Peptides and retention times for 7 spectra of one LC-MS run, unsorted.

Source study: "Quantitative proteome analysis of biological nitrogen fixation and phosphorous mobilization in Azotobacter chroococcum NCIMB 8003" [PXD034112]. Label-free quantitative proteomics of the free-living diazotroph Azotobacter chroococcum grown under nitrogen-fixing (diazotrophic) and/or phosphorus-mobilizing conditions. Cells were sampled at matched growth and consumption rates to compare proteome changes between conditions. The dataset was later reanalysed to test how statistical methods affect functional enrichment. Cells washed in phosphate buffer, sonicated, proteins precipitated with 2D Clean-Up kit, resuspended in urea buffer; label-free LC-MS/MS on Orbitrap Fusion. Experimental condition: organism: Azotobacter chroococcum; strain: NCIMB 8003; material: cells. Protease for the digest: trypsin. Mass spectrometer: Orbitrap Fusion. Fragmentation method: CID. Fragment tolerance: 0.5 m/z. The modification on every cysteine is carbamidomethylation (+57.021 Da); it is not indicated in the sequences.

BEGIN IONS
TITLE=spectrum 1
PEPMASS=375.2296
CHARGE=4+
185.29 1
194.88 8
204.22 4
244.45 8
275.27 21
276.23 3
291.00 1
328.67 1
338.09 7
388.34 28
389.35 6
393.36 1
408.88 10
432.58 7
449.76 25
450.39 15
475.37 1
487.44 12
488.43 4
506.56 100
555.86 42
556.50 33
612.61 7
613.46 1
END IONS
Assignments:
204.22  y2 +GK
275.27  y3 +A
388.34  y4 +I
194.88  y4(2+)
487.44  y5 +V
244.45  y5(2+)
449.76  b7(2+)
506.56  b8(2+) +I
338.09  b8(3+)
555.86  b9(2+) +V
612.61  b10(2+) +I
408.88  b10(3+)
432.58  b11(3+) +A
389.35  y4 isotope
488.43  y5 isotope
Hits:
1. IRRDDEIIVIAGK [99%]
tR = 38.5 min

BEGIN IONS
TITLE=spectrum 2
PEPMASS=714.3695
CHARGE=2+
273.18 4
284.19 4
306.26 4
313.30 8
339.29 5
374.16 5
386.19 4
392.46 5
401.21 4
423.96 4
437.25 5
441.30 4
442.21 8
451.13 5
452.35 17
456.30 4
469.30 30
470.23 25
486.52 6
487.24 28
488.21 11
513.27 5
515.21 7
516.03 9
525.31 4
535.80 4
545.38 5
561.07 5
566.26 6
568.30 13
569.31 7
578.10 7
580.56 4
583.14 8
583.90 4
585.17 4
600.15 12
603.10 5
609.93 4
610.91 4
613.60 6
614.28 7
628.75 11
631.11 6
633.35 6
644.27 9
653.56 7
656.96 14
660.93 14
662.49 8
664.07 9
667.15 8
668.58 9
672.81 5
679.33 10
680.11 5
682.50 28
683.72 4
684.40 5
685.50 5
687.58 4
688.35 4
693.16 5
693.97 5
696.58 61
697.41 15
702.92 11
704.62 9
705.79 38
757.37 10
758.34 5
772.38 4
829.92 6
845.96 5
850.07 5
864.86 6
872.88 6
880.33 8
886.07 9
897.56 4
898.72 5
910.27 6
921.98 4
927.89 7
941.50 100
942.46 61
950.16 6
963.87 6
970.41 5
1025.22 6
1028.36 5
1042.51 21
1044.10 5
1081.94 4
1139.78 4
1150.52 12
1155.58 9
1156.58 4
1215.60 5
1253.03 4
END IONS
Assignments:
545.38  y4
757.37  y6 +PD
941.50  y8 +PS
1042.51  y9 +T
1155.58  y10 +L
273.18  b3 +SGQ
386.19  b4 +L
487.24  b5 +T
469.30  b5-H2O
566.26  b6-H2O
488.21  b5 isotope
758.34  y6 isotope
942.46  y8 isotope
1156.58  y10 isotope
Hits:
1. SGQLTPSPDEQIR [98%]
tR = 39.0 min

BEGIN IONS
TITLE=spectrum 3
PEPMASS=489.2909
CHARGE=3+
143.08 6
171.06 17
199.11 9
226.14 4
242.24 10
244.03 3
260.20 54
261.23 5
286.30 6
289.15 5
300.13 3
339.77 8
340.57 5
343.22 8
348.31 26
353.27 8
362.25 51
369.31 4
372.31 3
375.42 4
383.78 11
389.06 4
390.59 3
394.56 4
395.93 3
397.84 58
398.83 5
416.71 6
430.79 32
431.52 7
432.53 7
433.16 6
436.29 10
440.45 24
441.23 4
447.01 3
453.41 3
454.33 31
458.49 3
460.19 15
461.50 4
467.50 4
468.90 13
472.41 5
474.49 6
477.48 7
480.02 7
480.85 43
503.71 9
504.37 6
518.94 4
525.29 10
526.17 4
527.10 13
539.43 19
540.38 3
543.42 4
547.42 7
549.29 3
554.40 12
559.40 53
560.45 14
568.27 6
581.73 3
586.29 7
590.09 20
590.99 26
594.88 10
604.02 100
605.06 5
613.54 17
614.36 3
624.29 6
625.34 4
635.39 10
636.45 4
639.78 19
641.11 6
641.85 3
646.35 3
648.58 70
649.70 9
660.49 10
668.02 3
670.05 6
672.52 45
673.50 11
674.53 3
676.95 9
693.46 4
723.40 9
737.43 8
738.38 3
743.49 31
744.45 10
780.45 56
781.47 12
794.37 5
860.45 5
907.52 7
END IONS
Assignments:
260.20  y2 +LK
460.19  y4 +AE
559.40  y5 +V
672.52  y6 +I
743.49  y7 +A
527.10  y10(2+) +ATH
590.99  y11(2+) +K
648.58  y12(2+) +D
171.06  b2 +GI
286.30  b3 +D
586.29  b6 +KAT
723.40  b7 +H
362.25  b7(2+)
794.37  b8 +A
397.84  b8(2+)
907.52  b9 +I
454.33  b9(2+)
503.71  b10(2+) +V
539.43  b11(2+) +A
604.02  b12(2+) +E
660.49  b13(2+) +L
594.88  b12-H2O(2+)
242.24  y2-H2O or b7(3+)
560.45  y5 isotope
673.50  y6 isotope
744.45  y7 isotope
Hits:
1. GIDKATHAIVAELK [99%]
tR = 44.3 min

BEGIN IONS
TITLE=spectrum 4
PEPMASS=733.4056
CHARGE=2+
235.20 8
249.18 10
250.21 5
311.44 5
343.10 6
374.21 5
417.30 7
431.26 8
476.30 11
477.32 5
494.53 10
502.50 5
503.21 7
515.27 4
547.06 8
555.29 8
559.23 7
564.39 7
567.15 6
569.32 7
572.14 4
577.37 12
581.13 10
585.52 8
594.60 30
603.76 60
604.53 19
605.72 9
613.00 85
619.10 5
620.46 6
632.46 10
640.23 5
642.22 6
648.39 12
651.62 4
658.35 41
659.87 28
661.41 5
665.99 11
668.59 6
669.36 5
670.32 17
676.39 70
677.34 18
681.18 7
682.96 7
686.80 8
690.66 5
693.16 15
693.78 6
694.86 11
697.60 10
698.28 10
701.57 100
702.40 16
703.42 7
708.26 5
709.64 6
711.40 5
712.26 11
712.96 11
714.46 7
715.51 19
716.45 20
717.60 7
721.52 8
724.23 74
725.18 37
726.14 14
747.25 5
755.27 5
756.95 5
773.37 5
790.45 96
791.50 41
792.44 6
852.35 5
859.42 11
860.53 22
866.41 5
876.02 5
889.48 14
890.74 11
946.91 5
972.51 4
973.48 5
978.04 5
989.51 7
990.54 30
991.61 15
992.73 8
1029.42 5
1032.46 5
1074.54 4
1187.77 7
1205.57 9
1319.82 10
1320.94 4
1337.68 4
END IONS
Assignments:
374.21  y3 +LNK
790.45  y7
889.48  y8 +V
990.54  y9 +T
564.39  y10(2+) +H
613.00  y11(2+) +P
1337.68  y12 +L
476.30  b5
577.37  b6 +T
676.39  b7 +V
1205.57  b12
972.51  y9-H2O
559.23  b6-H2O
658.35  b7-H2O
1074.54  b11-H2O
648.39  a7
603.76  b12(2+) or y11-H2O(2+)
1319.82  b13 or y12-H2O
724.23  prec-H2O(2+)
477.32  b5 isotope
677.34  b7 isotope
791.50  y7 isotope
Hits:
1. AGLPHTVPAM[Oxidation]TLNK [98%]
tR = 35.6 min

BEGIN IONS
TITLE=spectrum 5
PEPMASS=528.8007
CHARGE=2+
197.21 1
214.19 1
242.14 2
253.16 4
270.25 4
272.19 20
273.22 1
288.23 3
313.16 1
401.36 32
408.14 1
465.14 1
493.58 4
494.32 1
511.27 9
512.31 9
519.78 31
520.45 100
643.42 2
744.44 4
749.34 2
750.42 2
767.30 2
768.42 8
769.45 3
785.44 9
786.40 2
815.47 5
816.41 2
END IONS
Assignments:
272.19  y2 +PR
401.36  y3 +E
643.42  y6 +GGK
744.44  y7 +T
815.47  y8 +A
242.14  b2 +QL
313.16  b3 +A
785.44  b8
512.31  y4-NH3
511.27  b6-NH3
768.42  b8-NH3
214.19  a2
519.78  prec-H2O(2+)
769.45  b8-NH3 isotope
786.40  b8 isotope
816.41  y8 isotope
Hits:
1. QLATGGKEPR [99%]
tR = 18.3 min

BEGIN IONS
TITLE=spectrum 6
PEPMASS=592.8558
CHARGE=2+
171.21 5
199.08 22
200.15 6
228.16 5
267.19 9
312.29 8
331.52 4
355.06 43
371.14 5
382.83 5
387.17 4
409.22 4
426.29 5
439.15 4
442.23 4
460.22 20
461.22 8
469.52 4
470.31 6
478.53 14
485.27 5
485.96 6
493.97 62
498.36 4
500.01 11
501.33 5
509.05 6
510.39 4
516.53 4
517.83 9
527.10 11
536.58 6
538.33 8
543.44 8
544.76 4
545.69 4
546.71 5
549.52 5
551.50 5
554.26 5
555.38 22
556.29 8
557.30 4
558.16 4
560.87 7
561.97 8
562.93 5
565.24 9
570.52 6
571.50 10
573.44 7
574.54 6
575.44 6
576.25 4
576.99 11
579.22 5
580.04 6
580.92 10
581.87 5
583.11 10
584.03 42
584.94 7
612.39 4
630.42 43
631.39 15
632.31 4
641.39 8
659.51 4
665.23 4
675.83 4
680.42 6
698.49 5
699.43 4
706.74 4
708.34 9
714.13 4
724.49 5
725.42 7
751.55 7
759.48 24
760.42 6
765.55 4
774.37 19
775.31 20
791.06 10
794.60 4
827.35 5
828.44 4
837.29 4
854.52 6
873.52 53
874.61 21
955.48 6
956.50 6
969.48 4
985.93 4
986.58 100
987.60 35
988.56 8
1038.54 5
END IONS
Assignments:
460.22  y4
573.44  y5 +I
630.42  y6 +G
759.48  y7 +E
873.52  y8 +N
986.58  y9 +I
493.97  y9(2+)
199.08  b2 +VV
312.29  b3 +I
426.29  b4 +N
555.38  b5 +E
725.42  b7 +GI
854.52  b8 +E
1038.54  b10 +LA
409.22  b4-NH3
538.33  b5-NH3
708.34  b7-NH3
171.21  a2
584.03  prec-H2O(2+)
461.22  y4 isotope
631.39  y6 isotope
760.42  y7 isotope
874.61  y8 isotope
987.60  y9 isotope
Hits:
1. VVINEGIELAK [99%]
tR = 50.6 min

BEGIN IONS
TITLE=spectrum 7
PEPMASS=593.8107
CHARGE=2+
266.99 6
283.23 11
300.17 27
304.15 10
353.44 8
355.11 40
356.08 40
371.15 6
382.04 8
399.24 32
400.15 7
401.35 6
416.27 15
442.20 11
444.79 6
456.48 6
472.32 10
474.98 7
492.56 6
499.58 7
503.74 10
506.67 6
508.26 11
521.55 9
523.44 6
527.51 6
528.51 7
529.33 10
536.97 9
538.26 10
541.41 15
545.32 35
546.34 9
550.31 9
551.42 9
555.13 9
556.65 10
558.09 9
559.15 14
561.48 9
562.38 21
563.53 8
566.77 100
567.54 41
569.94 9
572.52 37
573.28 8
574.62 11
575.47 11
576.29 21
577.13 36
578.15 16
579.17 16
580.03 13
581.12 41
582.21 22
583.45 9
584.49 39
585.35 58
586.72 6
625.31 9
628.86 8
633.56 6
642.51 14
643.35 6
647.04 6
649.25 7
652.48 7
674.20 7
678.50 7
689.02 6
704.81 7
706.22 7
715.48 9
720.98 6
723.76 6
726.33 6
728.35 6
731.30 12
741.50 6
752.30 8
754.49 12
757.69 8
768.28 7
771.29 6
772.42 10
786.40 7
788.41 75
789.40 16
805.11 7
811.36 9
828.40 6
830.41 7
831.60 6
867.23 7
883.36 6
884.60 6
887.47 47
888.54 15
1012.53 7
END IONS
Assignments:
416.27  y3 +LQR
545.32  y4 +E
731.30  y5 +W
788.41  y6 +G
887.47  y7 +V
508.26  y8(2+) +Q
536.97  y9(2+) +G
300.17  b3 +NGQ
399.24  b4 +V
771.29  b7 +GWE
1012.53  b9 +LQ
625.31  b6-NH3
371.15  a4
584.49  prec-H2O(2+)
400.15  b4 isotope
546.34  y4 isotope
789.40  y6 isotope
888.54  y7 isotope
Hits:
1. NGQVGWELQR [99%]
tR = 44.5 min